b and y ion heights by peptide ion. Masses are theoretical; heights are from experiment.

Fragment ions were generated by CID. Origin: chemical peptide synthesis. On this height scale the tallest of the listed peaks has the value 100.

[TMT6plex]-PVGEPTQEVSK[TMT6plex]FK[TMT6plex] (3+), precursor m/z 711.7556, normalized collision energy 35
327.2230:2.1 = b1
376.2757:21.3 = y1
426.2914:14.9 = b2
440.8047:4.3 = y3^2
483.3128:10.6 = b3
484.3207:21.3 = y4^2
523.3442:21.3 = y2
598.3762:12.8 = y6^2
612.3555:66.0 = b4
662.4055:17.0 = y7^2
761.4557:100.0 = y9^2
805.9614:25.5 = b11^2
810.4559:10.6 = b6
825.9770:12.8 = y10^2
854.4877:57.5 = y11^2
879.4955:17.0 = b12^2
880.6021:14.9 = y3
904.0219:12.8 = y12^2
938.5145:6.4 = b7
967.6341:25.5 = y4
1066.7025:8.5 = y5
1067.5570:23.4 = b8
1166.6255:8.5 = b9
1195.7451:4.3 = y6
1253.6575:2.1 = b10
1521.9041:4.3 = y9

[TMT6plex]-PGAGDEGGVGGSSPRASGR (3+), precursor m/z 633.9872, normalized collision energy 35
232.1404:1.8 = y2
319.1725:5.3 = y3
322.1854:10.5 = y6^2
365.7014:7.0 = y7^2
384.2444:12.3 = b2
390.2096:19.3 = y4
409.2174:5.3 = y8^2
437.7281:7.0 = y9^2
455.2816:28.1 = b3
466.2389:12.3 = y10^2
512.3030:12.3 = b4
515.7731:8.8 = y11^2
544.2838:5.3 = y12^2
546.3107:1.8 = y5
572.7945:100.0 = y13^2
627.3300:80.7 = b5
637.3158:86.0 = y14^2
643.3634:5.3 = y6
694.8293:12.3 = y15^2
723.3400:35.1 = y16^2
730.3954:3.5 = y7
755.8760:10.5 = b15^2
756.3726:52.6 = b6
758.8586:15.8 = y17^2
787.3693:28.1 = y18^2
791.3946:5.3 = b16^2
813.3940:10.5 = b7
817.4275:3.5 = y8
834.9106:5.3 = b17^2
863.4213:71.9 = b18^2
870.4155:73.7 = b8
874.4490:40.4 = y9
931.4704:5.3 = y10
969.4839:19.3 = b9
1026.5054:5.3 = b10
1083.5269:3.5 = b11
1144.5818:3.5 = y13
1170.5588:1.8 = b12
1257.5908:5.3 = b13
1273.6244:5.3 = y14

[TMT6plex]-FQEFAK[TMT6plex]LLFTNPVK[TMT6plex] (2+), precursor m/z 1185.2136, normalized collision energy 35
376.2757:64.0 = y1
377.2386:13.0 = b1
475.3441:39.0 = y2
505.2972:20.0 = b2
572.3969:100.0 = y3
634.3398:32.0 = b3
661.8973:6.0 = b7^2
686.4398:40.0 = y4
718.4393:18.0 = b8^2
759.4946:11.0 = y9^2
781.4082:36.0 = b4
787.4875:68.0 = y5
791.9735:21.0 = b9^2
842.4974:2.0 = b10^2
852.4453:19.0 = b5
868.5474:58.0 = y11^2
899.5188:66.0 = b11^2
933.0687:25.0 = y12^2
934.5559:65.0 = y6
948.0452:39.0 = b12^2
997.0980:37.0 = y13^2
997.5794:76.0 = b13^2
1047.6400:62.0 = y7
1160.7241:76.0 = y8
1209.7032:85.0 = b6
1322.7872:68.0 = b7
1435.8713:66.0 = b8
1517.9819:15.0 = y9
1582.9397:57.0 = b9
1589.0190:14.0 = y10
1683.9874:26.0 = b10
1736.0875:12.0 = y11
1798.0304:77.0 = b11
1865.1301:4.0 = y12
1895.0831:2.0 = b12
1993.1886:5.0 = y13
1994.1515:36.0 = b13

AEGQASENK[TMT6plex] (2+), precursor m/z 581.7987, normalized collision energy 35
201.0870:11.9 = b2
258.1085:6.8 = b3
376.2757:54.2 = y1
386.1670:25.4 = b4
453.2481:11.9 = y6^2
457.2041:33.9 = b5
481.7589:64.4 = y7^2
490.3187:83.1 = y2
544.2361:16.9 = b6
546.2802:33.9 = y8^2
619.3613:49.1 = y3
673.2787:23.7 = b7
706.3933:100.0 = y4
777.4304:74.6 = y5
787.3217:13.6 = b8
905.4890:1.7 = y6
962.5104:5.1 = y7

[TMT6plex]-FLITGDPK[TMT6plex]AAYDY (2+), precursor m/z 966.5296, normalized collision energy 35
377.2386:5.0 = b1
490.3227:9.0 = b2
602.2457:1.0 = y5
603.4067:8.0 = b3
665.9104:4.0 = b8^2
701.4290:3.0 = b9^2
704.4544:4.0 = b4
736.9475:9.0 = b10^2
761.4759:3.0 = b5
778.4139:2.0 = y12^2
818.4792:9.0 = b11^2
875.9926:58.0 = b12^2
876.5028:100.0 = b6
1056.5563:61.0 = y7
1171.5833:1.0 = y8
1228.6047:4.0 = y9
1329.6525:5.0 = y10
1330.8135:3.0 = b8
1442.7365:4.0 = y11
1555.8206:1.0 = y12

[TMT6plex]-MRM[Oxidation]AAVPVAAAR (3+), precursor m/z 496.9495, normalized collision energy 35
292.6794:25.0 = y6^2
453.2486:50.0 = b6^2
584.3515:100.0 = y6
622.3463:25.0 = b10^2

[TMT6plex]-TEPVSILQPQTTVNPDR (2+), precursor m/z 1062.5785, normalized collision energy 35
331.2179:8.6 = b1
387.1987:4.9 = y3
460.2605:48.1 = b2
501.2416:4.9 = y4
557.3132:3.7 = b3
600.3100:1.2 = y5
656.3817:18.5 = b4
701.3577:6.2 = y6
743.4137:22.2 = b5
784.4255:1.2 = y14^2
802.4053:7.4 = y7
856.4977:29.6 = b6
897.4733:3.7 = y16^2
930.4639:3.7 = y8
969.5818:37.0 = b7
1027.5167:100.0 = y9
1097.6404:70.4 = b8
1155.5753:22.2 = y10
1268.6593:34.6 = y11
1322.7517:4.9 = b10
1381.7434:13.6 = y12
1423.7994:3.7 = b11
1468.7754:22.2 = y13
1524.8470:1.2 = b12
1567.8439:2.5 = y14
1623.9155:3.7 = b13
1664.8966:61.7 = y15
1737.9584:6.2 = b14
1793.9392:7.4 = y16
1950.0381:18.5 = b16

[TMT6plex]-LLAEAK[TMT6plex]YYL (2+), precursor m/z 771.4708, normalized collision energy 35
343.2543:31.0 = b1
456.3383:30.0 = b2
527.3754:21.0 = b3
542.8602:67.0 = b6^2
624.3918:100.0 = b7^2
656.4180:37.0 = b4
705.9235:79.0 = b8^2
727.4551:15.0 = b5
815.4865:16.0 = y4
886.5236:33.0 = y5
1015.5662:25.0 = y6
1084.7130:2.0 = b6
1086.6033:41.0 = y7
1199.6874:42.0 = y8

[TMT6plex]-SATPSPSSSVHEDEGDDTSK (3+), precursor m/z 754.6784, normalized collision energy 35
317.2022:12.0 = b1
335.1925:52.0 = y3
376.1589:32.0 = y7^2
388.2393:28.0 = b2
450.2195:36.0 = y4
489.2870:68.0 = b3
498.1936:32.0 = y9^2
565.2464:8.0 = y5
566.7231:72.0 = y10^2
586.3398:4.0 = b4
616.2573:4.0 = y11^2
622.2679:28.0 = y6
634.3276:56.0 = b11^2
659.7733:40.0 = y12^2
673.3718:72.0 = b5
698.8489:72.0 = b12^2
703.2893:16.0 = y13^2
795.3317:8.0 = y15^2
820.8837:20.0 = b14^2
849.3944:12.0 = b15^2
857.4566:16.0 = b7
866.3374:64.0 = y8
887.3741:8.0 = y17^2
906.9079:68.0 = b16^2
937.8979:4.0 = y18^2
944.4886:16.0 = b8
964.4214:92.0 = b17^2
973.4165:4.0 = y19^2
995.3800:84.0 = y9
1014.9452:8.0 = b18^2
1031.5206:12.0 = b9
1130.5891:100.0 = b10
1132.4388:76.0 = y10
1231.5073:8.0 = y11
1267.6479:16.0 = b11
1318.5393:12.0 = y12

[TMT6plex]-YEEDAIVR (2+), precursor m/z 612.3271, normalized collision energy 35
175.1190:2.0 = y1
387.2714:1.0 = y3
393.2336:5.0 = b1
458.3085:94.0 = y4
522.2761:10.0 = b2
573.3355:10.0 = y5
651.3187:9.0 = b3
702.3781:10.0 = y6
766.3456:100.0 = b4
831.4207:10.0 = y7
837.3828:22.0 = b5
950.4669:29.0 = b6
1049.5353:21.0 = b7

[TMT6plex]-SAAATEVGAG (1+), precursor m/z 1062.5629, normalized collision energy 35
317.2022:5.0 = b1
388.2393:17.0 = b2
432.2089:3.0 = y5
459.2765:33.0 = b3
530.3136:34.0 = b4
604.2937:5.0 = y7
631.3613:29.0 = b5
760.4039:100.0 = b6
859.4723:61.0 = b7
916.4937:22.0 = b8
987.5308:15.0 = b9